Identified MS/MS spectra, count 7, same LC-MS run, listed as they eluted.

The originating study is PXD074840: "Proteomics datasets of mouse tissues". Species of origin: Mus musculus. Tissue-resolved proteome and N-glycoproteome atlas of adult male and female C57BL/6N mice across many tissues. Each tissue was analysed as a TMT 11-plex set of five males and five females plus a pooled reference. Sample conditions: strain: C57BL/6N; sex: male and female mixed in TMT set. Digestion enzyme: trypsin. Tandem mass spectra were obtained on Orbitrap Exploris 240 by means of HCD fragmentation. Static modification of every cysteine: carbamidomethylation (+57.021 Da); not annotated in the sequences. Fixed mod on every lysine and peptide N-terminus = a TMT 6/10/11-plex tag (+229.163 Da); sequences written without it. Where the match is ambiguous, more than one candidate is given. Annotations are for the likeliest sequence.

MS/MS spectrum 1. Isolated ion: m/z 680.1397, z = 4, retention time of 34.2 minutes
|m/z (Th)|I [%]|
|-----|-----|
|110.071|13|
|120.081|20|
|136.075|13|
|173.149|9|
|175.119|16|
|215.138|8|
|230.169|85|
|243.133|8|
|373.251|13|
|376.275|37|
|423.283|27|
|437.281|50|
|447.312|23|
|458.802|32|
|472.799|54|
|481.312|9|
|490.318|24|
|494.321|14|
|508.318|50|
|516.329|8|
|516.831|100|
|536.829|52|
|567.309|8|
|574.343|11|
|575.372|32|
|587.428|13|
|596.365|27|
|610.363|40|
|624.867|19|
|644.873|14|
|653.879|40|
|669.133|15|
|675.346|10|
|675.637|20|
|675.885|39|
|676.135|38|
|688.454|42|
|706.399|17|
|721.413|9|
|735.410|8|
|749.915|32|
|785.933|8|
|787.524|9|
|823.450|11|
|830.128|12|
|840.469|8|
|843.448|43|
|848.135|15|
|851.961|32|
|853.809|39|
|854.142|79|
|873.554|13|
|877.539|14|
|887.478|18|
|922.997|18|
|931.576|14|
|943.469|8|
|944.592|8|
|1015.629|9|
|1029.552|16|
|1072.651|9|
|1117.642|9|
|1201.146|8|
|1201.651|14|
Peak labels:
| m/z | ion |
|---|---|
| 120.081 | imm F |
| 136.075 | imm Y |
| 230.169 | whole tag |
| 373.251 | b3++ |
| 376.275 | y1+ |
| 437.281 | b4++ |
| 472.799 | b5++ |
| 481.312 | y4++ |
| 490.318 | y2+ |
| 508.318 | b6++ |
| 516.831 | y5++ |
| 536.829 | b7++ |
| 574.343 | y6++ |
| 587.428 | b1+ |
| 610.363 | b8++ |
| 624.867 | y7++ |
| 644.873 | b9-H2O++ |
| 653.879 | b9++ |
| 675.637 | prec-H2O++++ |
| 675.885 | prec-NH3++++ |
| 676.135 | prec-NH3++++ M+1 |
| 706.399 | y8++ |
| 735.410 | b10++ |
| 749.915 | y9++ |
| 785.933 | b11++ |
| 823.450 | y10++ |
| 843.448 | b12++ |
| 851.961 | y11++ |
| 873.554 | b4+ |
| 887.478 | y12++ |
| 922.997 | y13++ |
| 944.592 | b5+ |
| 1015.629 | b6+ |
| 1072.651 | b7+ |
Assignment: KTGQAAGFSYTDANKNK, probability 99%
Molecular formula: C109[13C]16H201N27[15N]4O35; Protein match: Cytochrome c, somatic (Cycs, P62897); Residues: 40-56

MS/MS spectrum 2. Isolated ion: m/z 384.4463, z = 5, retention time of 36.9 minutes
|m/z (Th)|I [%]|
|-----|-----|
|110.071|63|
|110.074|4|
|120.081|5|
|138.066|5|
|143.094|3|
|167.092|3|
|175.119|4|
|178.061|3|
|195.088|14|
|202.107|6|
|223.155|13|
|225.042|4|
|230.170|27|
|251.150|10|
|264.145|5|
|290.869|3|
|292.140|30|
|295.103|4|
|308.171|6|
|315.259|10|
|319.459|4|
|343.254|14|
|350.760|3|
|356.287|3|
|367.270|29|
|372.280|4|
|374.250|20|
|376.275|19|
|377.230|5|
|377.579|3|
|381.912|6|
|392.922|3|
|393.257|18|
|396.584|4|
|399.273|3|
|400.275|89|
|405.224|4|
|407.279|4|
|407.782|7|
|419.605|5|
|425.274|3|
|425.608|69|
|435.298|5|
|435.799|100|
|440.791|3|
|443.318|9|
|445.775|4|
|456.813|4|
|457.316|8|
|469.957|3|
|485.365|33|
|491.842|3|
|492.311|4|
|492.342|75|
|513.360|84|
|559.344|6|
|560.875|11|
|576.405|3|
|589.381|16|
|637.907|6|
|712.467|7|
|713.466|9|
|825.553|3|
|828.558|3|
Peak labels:
| m/z | ion |
|---|---|
| 110.071 | imm H |
| 167.092 | internal GH-CO |
| 195.088 | internal GH |
| 223.155 | internal HI-CO |
| 230.170 | whole tag |
| 251.150 | internal HI |
| 290.869 | y3+++ |
| 292.140 | internal PGH |
| 308.171 | internal GHI |
| 315.259 | a1+ |
| 343.254 | b1+ |
| 367.270 | y2++ |
| 372.280 | a2+ |
| 374.250 | y5+++ |
| 376.275 | y1+ |
| 393.257 | y6+++ |
| 400.275 | b2+ |
| 405.224 | internal PGHI |
| 425.608 | y7+++ |
| 435.799 | y3++ |
| 485.365 | a3+ |
| 492.342 | y4++ |
| 513.360 | b3+ |
| 560.875 | y5++ |
| 589.381 | y6++ |
| 637.907 | y7++ |
Assignment: IGIMPGHIHKK, probability 99%
Molecular formula: C80[13C]12H155N20[15N]3O18S; Protein match: Succinate--CoA ligase [ADP/GDP-forming] subunit alpha, mitochondrial (Suclg1, Q9WUM5); Residues: 183-193

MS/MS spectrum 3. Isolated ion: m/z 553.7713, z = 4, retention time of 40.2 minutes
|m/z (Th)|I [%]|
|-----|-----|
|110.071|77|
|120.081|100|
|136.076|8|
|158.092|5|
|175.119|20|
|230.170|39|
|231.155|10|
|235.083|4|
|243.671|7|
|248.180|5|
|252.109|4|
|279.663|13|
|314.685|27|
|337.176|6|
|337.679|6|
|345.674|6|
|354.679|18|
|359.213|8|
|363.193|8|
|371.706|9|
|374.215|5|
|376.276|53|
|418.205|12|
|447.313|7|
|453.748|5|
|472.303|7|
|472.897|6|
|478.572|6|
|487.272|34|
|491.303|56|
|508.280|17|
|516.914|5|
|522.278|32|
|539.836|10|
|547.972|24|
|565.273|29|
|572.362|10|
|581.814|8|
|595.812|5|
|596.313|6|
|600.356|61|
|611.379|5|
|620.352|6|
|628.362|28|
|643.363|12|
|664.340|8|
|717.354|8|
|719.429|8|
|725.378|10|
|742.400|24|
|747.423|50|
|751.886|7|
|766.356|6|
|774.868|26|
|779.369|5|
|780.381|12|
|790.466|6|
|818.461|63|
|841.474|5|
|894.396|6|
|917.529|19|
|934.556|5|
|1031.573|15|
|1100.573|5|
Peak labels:
| m/z | ion |
|---|---|
| 110.071 | imm H |
| 120.081 | imm F |
| 136.076 | imm Y |
| 158.092 | y1-NH3+ |
| 175.119 | y1+ |
| 230.170 | whole tag |
| 359.213 | b1+ |
| 418.205 | y3+ |
| 453.748 | b5++ |
| 478.572 | b9+++ |
| 516.914 | b10+++ |
| 522.278 | b6++ |
| 565.273 | y4+ |
| 595.812 | b7++ |
| 596.313 | b7++ M+1 |
| 664.340 | y5+ |
| 717.354 | b9++ |
| 766.356 | b10-NH3++ |
| 774.868 | b10++ |
| 779.369 | y6+ |
| 894.396 | y7+ |
Assignment: EVYREHFQDDVFNER, probability 99%
Molecular formula: C95[13C]4H143N26[15N]O31; Protein match: Nicotinamide phosphoribosyltransferase (Nampt, Q99KQ4); Residues: 85-99

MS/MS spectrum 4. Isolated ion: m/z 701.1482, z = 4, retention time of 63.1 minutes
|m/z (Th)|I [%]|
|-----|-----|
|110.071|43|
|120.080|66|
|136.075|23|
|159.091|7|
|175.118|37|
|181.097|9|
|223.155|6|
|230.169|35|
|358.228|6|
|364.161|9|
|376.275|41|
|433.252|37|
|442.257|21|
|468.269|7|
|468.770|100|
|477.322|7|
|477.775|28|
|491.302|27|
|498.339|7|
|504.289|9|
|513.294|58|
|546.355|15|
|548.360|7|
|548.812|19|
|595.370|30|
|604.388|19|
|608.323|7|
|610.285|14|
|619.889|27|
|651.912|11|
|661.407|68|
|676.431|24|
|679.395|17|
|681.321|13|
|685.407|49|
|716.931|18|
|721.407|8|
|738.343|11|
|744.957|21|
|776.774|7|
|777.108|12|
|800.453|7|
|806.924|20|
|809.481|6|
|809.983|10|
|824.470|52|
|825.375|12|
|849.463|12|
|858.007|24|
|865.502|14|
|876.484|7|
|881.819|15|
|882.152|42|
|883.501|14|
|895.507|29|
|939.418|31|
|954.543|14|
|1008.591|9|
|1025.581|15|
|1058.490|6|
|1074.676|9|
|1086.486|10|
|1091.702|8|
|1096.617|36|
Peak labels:
| m/z | ion |
|---|---|
| 120.080 | imm F |
| 159.091 | imm W |
| 175.118 | y1+ |
| 230.169 | whole tag |
| 358.228 | b1+ |
| 595.370 | b6++ |
| 651.912 | b7++ |
| 744.957 | b8++ |
| 776.774 | b15+++ |
| 777.108 | b15+++ M+1 |
| 800.453 | b16+++ |
| 806.924 | y13++ |
| 876.484 | b18+++ |
Assignment: QVFLKDIWPTRDEIQAVER, probability 90%
Molecular formula: C122[13C]8H207N31[15N]2O35; Protein match: Cytoplasmic aconitate hydratase (Aco1, P28271); Residues: 583-601
Likely interfering peptide: SQYLQFQLADMATK [z=3] - y1+ 376.275, y2+ 477.322, y3+ 548.360, b3+ 608.323, y4+ 679.395, b4+ 721.407, b5+ 849.463

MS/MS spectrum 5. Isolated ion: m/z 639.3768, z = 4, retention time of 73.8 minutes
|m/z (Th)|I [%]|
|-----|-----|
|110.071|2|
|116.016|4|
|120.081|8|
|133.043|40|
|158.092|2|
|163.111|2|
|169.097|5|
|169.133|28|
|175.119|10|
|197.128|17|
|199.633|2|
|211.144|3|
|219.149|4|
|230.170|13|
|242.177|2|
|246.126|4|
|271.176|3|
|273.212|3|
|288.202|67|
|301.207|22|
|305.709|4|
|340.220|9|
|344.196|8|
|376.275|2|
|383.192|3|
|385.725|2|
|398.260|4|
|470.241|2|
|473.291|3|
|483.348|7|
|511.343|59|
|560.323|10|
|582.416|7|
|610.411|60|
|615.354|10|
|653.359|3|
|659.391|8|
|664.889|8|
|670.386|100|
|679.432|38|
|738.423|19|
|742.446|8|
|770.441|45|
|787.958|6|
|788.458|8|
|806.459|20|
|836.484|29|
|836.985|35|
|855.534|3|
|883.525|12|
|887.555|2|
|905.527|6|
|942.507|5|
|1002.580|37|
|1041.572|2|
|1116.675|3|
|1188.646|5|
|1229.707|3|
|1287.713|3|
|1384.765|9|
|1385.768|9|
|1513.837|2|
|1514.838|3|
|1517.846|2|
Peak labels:
| m/z | ion |
|---|---|
| 120.081 | imm F |
| 133.043 | imm C(cam) |
| 158.092 | y1-NH3+ |
| 169.133 | internal PV-CO |
| 175.119 | y1+ |
| 197.128 | internal PV |
| 211.144 | internal PL |
| 230.170 | whole tag |
| 271.176 | y2-NH3+ |
| 273.212 | a1+ |
| 288.202 | y2+ |
| 301.207 | b1+ |
| 344.196 | internal PVF |
| 383.192 | internal DPGL |
| 398.260 | b2+ |
| 470.241 | internal PLVC |
| 473.291 | internal KD |
| 483.348 | a3+ |
| 511.343 | b3+ |
| 560.323 | internal SKD |
| 582.416 | a4+ |
| 610.411 | b4+ |
| 615.354 | y9++ |
| 653.359 | y6-NH3+ |
| 659.391 | internal VSKD |
| 664.889 | y10++ |
| 670.386 | y6+ |
| 738.423 | y11++ |
| 742.446 | a5+ |
| 770.441 | b5+ |
| 787.958 | y12++ |
| 788.458 | y12++ M+1 |
| 836.484 | y13++ |
| 836.985 | y13++ M+1 |
| 855.534 | a6+ |
| 883.525 | b6+ |
| 887.555 | internal PVFVSK |
| 1229.707 | y9+ |
Assignment: APLVCLPVFVSKDPGLDLR, probability 99%
Molecular formula: C112[13C]8H198N26[15N]2O30S

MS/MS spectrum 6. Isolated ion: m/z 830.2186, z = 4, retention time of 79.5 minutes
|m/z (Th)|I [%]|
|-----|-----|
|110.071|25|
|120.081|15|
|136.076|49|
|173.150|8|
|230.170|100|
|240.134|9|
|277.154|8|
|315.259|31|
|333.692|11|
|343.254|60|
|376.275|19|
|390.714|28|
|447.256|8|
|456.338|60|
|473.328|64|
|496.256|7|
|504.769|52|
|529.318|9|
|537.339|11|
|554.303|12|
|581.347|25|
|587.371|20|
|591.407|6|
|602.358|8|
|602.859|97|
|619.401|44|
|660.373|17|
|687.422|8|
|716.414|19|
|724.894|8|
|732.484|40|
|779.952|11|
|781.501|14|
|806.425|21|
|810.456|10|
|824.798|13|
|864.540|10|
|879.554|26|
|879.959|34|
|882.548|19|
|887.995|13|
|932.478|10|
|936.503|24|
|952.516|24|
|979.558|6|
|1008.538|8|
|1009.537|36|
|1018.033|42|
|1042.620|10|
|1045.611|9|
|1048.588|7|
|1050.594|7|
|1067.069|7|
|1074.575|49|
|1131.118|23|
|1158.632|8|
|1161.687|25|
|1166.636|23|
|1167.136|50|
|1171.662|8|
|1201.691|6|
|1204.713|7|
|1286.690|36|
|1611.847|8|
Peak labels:
| m/z | ion |
|---|---|
| 136.076 | imm Y |
| 230.170 | whole tag |
| 240.134 | internal PAA |
| 315.259 | a1+ |
| 343.254 | b1+ |
| 376.275 | y1+ |
| 456.338 | b2+ |
| 581.347 | y6++ |
| 687.422 | y8++ |
| 781.501 | b5+ |
| 810.456 | y10++ |
| 864.540 | b6-H2O+ |
| 882.548 | b6+ |
| 979.558 | y14++ |
| 1045.611 | b7+ |
| 1161.687 | y6+ |
Assignment: LLPLDTYVESPAAVMDLVPSDKEK, probability 90%
Molecular formula: C142[13C]12H252N29[15N]3O45S; Protein match: Fucose mutarotase (Fuom, Q8R2K1); Residues: 65-88
Likely interfering peptide: ILYLFYEDMKENPK [z=3] - y2+ 473.328, y3+ 587.371, b3+ 619.401, y4+ 716.414, b4+ 732.484, b5+ 879.554, b6+ 1042.620, b7+ 1171.662, y6+ 1204.713, b8+ 1286.690, y9+ 1611.847

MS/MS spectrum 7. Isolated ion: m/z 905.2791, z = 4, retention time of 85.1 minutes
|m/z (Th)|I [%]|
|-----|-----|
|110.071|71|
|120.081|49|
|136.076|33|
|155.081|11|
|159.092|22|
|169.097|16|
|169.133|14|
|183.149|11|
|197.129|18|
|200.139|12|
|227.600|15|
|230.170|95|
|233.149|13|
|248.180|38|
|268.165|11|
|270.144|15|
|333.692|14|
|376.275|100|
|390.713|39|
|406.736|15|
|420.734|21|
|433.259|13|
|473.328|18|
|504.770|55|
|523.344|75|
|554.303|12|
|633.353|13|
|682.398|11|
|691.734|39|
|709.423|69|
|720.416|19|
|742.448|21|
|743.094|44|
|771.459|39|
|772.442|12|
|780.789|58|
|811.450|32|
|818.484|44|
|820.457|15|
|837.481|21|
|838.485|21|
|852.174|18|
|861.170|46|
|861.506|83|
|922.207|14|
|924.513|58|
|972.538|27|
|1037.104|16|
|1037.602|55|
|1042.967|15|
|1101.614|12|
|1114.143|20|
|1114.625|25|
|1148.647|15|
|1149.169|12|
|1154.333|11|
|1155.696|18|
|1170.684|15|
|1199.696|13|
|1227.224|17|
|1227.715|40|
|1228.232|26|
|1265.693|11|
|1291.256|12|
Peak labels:
| m/z | ion |
|---|---|
| 120.081 | imm F |
| 136.076 | imm Y |
| 155.081 | internal PG |
| 159.092 | imm W |
| 230.170 | whole tag |
| 268.165 | internal PGI |
| 376.275 | y1+ |
| 523.344 | y2+ |
| 691.734 | b11+++ |
| 709.423 | y3+ |
| 720.416 | b8++ |
| 743.094 | b13+++ |
| 780.789 | b14+++ |
| 818.484 | b15+++ |
| 820.457 | y4-NH3+ |
| 837.481 | y4+ |
| 838.485 | y4+ M+1 |
| 861.170 | b16+++ |
| 861.506 | b16+++ M+1 |
| 924.513 | y5+ |
| 1037.104 | b11++ |
| 1037.602 | y6+ |
| 1114.143 | b13++ |
| 1170.684 | b14++ |
| 1227.224 | b15++ |
| 1291.256 | b16++ |
Assignment: FTVLNYKDKFEPGILQLSQWFK, probability 99%
Molecular formula: C163[13C]16H273N33[15N]4O41; Protein match: Prostaglandin reductase 2 (Ptgr2, Q8VDQ1); Residues: 287-308